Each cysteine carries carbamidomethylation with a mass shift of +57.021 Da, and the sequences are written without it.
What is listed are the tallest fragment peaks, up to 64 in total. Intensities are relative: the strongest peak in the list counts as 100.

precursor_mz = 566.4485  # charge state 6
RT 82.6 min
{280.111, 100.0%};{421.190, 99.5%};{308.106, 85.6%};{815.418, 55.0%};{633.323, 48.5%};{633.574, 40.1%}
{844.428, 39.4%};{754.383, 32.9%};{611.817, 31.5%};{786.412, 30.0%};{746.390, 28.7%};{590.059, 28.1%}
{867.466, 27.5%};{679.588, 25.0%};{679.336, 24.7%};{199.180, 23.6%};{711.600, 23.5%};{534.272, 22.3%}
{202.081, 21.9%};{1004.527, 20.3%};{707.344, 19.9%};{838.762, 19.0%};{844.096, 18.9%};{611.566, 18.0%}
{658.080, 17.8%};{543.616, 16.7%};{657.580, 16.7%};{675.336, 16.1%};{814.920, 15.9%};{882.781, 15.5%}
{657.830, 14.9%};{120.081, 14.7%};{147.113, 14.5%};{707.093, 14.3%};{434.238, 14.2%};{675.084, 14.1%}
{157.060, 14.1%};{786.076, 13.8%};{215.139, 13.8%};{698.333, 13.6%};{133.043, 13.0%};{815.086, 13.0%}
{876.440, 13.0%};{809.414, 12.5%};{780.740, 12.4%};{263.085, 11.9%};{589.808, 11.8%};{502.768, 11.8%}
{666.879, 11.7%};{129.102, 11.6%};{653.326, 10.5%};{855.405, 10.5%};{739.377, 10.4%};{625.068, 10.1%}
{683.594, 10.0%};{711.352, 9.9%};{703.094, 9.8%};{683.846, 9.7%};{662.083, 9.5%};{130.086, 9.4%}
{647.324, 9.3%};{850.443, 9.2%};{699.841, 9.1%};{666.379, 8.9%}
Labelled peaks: 120.081 is immonium F, 129.102 is y1-H2O+, 130.086 is y1-NH3+, 133.043 is a1+, 147.113 is y1+, 202.081 is int(SN), 215.139 is int(LT), 280.111 is a2+, 308.106 is b2+, 421.190 is b3+, 434.238 is y7++, 502.768 is y8++, 534.272 is b4+, 543.616 is y13+++, 666.379 is y11++, 666.879 is y11++ 13C, 746.390 is y12++, 754.383 is y6+, 786.076 is y19+++, 786.412 is y19+++ 13C, 814.920 is y13++, 815.086 is y20+++, 844.096 is y21+++, 844.428 is y21+++ 13C, 850.443 is y14++, 867.466 is y7+, 1004.527 is y8+
Leading candidate: CFLLESNSSSVRWQAHCLTLHIYRNSSK
Certainty: near certain, 99%
Close rivals: -
Monoisotopic mass: 3392.6506 Da; Precursor error: -1.0 ppm; Measured neutral mass: 3392.647 Da; Order not fixed by the main ion series: C1-F2, E5-N7, S10-Q14, L18-L20, Y23-S27

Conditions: Digestion was done with trypsin. Recorded with HCD fragmentation (instrument: Orbitrap Exploris 480).